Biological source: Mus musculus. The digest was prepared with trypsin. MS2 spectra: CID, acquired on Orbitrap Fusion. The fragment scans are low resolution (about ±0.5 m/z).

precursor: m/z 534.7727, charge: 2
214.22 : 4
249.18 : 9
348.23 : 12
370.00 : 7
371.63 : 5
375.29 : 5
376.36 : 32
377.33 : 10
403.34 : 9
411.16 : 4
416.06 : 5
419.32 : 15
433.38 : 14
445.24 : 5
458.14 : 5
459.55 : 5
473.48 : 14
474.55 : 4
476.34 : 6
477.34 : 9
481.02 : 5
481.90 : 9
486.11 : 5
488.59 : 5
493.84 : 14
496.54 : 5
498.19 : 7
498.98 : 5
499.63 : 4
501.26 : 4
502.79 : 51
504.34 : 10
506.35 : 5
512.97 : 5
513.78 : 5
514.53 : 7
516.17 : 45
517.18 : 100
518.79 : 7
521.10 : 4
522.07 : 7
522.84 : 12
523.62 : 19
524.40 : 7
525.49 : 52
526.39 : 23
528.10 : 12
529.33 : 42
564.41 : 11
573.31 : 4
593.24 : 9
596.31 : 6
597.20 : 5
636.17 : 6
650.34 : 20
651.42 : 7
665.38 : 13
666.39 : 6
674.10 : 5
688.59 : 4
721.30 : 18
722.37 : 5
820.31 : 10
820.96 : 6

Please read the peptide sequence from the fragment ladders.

Precursor m/z = 534.7727, charge = 2+, neutral mass = 1067.531 Da.

y series, reading in from the C-terminus, initial value water plus a proton (19.018):
y1 376.36: +357.34 = K(+229.16)
y2 433.38: +57.02 = G
y3 593.24: +159.86 = C(+57.02)
y4 650.34: +57.10 = G
y5 721.30: +70.96 = A
y6 820.31: +99.01 = V
The whole peptide (MH+) lies 248.23 above the last y ion, matching a gap (could be F + T, or M(+15.99) + T, in either order)

b ladder (N-terminus first), start = proton (1.007):
b2 249.18: +248.17 = a gap (could be F + T, or M(+15.99) + T, in either order)
b3 348.23: +99.05 = V
b4 419.32: +71.09 = A
b5 476.34: +57.02 = G
b6 636.17: +159.83 = C(+57.02)
Delta mass, final b ion to full peptide (MH+ minus water): 414.36 = a gap (could be G + K(+229.16), in either order)

The steps fix (248.17 Da)VAGC[Carbamidomethyl]GK[TMT6plex], where a mass stands for residues that they leave open.

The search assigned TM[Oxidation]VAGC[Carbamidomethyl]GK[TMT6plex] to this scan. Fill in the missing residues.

- TM[Oxidation]: calculated 248.083, observed 248.17
Whole peptide: calculated 1067.531 Da, measured 1067.531.

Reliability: 0.99
Peak identities: 249.18: b2, 348.23: b3, 376.36: y1, 377.33: y1 iso1, 419.32: b4, 433.38: y2, 476.34: b5, 525.49: parent-H2O++, 593.24: y3, 636.17: b6, 650.34: y4, 651.42: y4 iso1, 665.38: a7, 721.30: y5, 722.37: y5 iso1, 820.31: y6